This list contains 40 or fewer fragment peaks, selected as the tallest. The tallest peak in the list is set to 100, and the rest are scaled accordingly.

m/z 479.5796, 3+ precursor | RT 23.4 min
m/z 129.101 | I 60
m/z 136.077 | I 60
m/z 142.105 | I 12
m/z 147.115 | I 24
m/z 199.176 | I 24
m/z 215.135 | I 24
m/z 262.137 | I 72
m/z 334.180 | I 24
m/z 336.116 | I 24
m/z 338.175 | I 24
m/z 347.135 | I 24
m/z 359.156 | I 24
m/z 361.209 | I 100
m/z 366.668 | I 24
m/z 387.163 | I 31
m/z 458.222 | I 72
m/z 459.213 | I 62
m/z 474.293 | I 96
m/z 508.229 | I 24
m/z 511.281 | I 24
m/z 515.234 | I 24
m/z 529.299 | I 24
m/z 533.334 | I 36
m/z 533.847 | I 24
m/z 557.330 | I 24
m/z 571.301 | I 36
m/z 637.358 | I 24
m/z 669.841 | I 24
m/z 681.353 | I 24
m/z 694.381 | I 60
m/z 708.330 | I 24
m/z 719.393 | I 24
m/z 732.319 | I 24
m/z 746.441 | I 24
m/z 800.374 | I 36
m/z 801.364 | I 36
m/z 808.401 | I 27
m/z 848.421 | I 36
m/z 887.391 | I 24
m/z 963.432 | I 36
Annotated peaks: 147.115 is y1, 262.137 is y2, 361.209 is y3, 474.293 is y4, 637.358 is y5, 694.381 is y6, 458.222 is b4, 571.301 is b5, 800.374 is b8, 963.432 is b9, 129.101 is y1-H2O, 848.421 is y8-H2O, 336.116 is int DGY, 359.156 is int KDD, 136.077 is Y immonium
First choice: VKDDIGDGYLVDK
ID confidence: 99%
Chemical formula: C63H101N15O23
Precursor error: -1.7 ppm
Cleavages seen: 8 of 12
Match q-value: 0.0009
Source protein: 6-phosphogluconate dehydrogenase, decarboxylating (LOC101506872, A0A1S2YEI9)
Position in protein: 246-258
Species: Cicer arietinum
Measured neutral mass: 1435.717 Da
Residues whose order the peaks leave open: V1-D4, G6-D7

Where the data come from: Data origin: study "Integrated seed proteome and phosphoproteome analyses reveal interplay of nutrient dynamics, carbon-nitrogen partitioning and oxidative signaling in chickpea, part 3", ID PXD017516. Species: Cicer arietinum. Digestion was done with trypsin. Spectra were acquired on TripleTOF 6600.